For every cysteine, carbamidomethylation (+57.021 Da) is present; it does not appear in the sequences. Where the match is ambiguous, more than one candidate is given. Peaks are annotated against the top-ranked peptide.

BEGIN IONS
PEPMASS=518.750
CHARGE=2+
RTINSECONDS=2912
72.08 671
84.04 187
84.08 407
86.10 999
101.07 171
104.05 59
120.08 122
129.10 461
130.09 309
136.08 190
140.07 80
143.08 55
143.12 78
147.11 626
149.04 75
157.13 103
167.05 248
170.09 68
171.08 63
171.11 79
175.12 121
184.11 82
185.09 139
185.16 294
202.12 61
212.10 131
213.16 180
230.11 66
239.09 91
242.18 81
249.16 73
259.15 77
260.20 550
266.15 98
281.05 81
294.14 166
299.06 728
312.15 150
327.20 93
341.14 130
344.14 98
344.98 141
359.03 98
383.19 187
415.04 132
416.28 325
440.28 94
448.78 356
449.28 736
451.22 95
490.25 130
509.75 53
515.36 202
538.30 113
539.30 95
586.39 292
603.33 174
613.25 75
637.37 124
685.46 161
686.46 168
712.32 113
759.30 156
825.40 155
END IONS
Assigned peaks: 147.11 y1+ | 260.20 y2+ | 490.25 y4+ | 603.33 y5+ | 129.10 y1-H2O+ | 130.09 y1-NH3+ | 759.30 b7-H2O+ | 101.07 a1+ | 509.75 parent-H2O++ | 344.14 IDD internal | 84.04 imm(Q-NH3) | 84.08 imm(K-NH3) | 86.10 imm(L/I) | 104.05 imm(M)
Call: QSSMIDDIK
Conf.: 0.99
Formula: C42H73N11O17S
Bonds covered: 4 of 8
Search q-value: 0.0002
Taxon: Saccharomyces cerevisiae
Residues the ladder does not order: Q1-M4

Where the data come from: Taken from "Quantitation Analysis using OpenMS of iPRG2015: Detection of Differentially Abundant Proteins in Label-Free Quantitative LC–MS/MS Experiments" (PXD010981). This one is from Saccharomyces cerevisiae. Sample details: strain: S288c (ATCC 204508); material: tryptic digest of whole cells with spiked-in protein digests; spike-in mixture: sample 1. Proteins were cut into peptides with trypsin. Instrument and fragmentation method: Q Exactive, HCD.